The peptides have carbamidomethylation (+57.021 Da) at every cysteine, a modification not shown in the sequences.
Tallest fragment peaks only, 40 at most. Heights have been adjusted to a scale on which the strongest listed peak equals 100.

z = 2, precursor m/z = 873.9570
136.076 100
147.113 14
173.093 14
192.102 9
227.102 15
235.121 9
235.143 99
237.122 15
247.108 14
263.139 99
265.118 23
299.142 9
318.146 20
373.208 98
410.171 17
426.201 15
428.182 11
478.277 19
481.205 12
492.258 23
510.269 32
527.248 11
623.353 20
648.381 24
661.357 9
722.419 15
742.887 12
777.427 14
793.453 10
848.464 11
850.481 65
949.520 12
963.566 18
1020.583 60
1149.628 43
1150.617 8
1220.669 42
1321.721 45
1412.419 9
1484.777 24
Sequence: VYYTAEGLGAVLHPEK
Match confidence: confident
Calculated mass: 1745.8988 Da
Precursor mass error: +0.3 ppm
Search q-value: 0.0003
Precursor neutral mass: 1745.899 Da
Fragment annotation: 136.076 immonium Y | 235.143 a(2) | 263.139 b(2) | 373.208 y(3) | 850.481 y(8) | 1020.583 y(10) | 1321.721 y(13) | 1149.628 y(11) | 1220.669 y(12) | 510.269 y(4) | 1484.777 y(14) | 265.118 YT internal | 492.258 y(4)-18 | 623.353 y(5) | 963.566 y(9) | 410.171 YYT-18 internal | 722.419 y(6) | 227.102 PE internal | 426.201 b(3) | 237.122 YT-28 internal | 173.093 TA internal | 147.113 y(1) | 247.108 YT-18 internal | 742.887 y(14)^2 | 428.182 YYT internal | 527.248 b(4) | 793.453 y(7) | 235.121 HP internal | 661.357 y(13)^2

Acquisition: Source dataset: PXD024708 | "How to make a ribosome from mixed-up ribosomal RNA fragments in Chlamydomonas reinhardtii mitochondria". Sample source (organism): Chlamydomonas reinhardtii. Peptides were produced with trypsin as the protease. MS/MS acquired on Q Exactive.